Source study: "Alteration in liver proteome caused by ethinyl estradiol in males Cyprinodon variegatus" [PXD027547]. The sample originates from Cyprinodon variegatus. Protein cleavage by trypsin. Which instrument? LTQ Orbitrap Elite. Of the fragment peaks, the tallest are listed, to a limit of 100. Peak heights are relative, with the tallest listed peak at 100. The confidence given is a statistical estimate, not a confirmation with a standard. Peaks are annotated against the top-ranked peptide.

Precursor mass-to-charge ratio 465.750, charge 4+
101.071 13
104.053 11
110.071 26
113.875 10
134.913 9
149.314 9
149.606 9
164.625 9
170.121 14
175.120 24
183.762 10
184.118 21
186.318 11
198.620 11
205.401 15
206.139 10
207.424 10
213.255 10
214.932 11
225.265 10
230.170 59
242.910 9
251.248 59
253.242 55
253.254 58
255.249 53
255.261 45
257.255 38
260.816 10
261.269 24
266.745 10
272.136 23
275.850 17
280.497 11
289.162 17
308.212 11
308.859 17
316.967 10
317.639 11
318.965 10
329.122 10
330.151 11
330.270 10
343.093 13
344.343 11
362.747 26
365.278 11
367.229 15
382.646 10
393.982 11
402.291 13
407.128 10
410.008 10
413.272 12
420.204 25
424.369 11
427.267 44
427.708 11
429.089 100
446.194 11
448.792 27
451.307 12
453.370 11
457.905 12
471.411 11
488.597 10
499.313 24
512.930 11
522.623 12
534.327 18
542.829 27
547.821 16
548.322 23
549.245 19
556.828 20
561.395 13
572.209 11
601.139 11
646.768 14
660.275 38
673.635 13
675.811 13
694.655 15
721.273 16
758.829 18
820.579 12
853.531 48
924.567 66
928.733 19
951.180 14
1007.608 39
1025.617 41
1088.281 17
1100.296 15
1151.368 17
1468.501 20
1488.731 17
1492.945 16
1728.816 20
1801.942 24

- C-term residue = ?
  Arginine [R].

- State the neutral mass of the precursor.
  1858.971 Da, obtained as 4 × (m/z − 1.00728).

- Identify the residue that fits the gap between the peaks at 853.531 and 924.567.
  The residue mass of alanine (A) is 71.037, which matches the gap of 71.036.

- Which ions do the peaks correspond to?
  y(1) +R (175.120); y(2) +N (289.162); y(3) +M (420.204); y(4) +E (549.245); b(1) +(+229.16)-H (367.229); b(1)²⁺ (184.118); b(2)²⁺ +K(+229.16) (362.747); b(3) +E (853.531); b(3)²⁺ (427.267); b(4) +A (924.567); b(4)³⁺ (308.859); b(5) +T (1025.617); b(6)²⁺ +S (556.828); y(2)-NH3 (272.136); y(5)-NH3 (660.275); y(5)-H2O²⁺ (330.151); b(5)-H2O (1007.608); b(6)-H2O²⁺ (547.821); Imm-Q (101.071); Imm-M (104.053); Imm-H (110.071); whole tag (230.170)

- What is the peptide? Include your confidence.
  (+229.16)-HK(+229.16)EATSAQEMNR (0.99)

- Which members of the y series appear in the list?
  y1, y2, y3 and y4.

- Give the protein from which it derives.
  Betaine--homocysteine S-methyltransferase 1-like (A0A3Q2CUE2), residues 378 to 389; it is shared, with other genes numbering 2.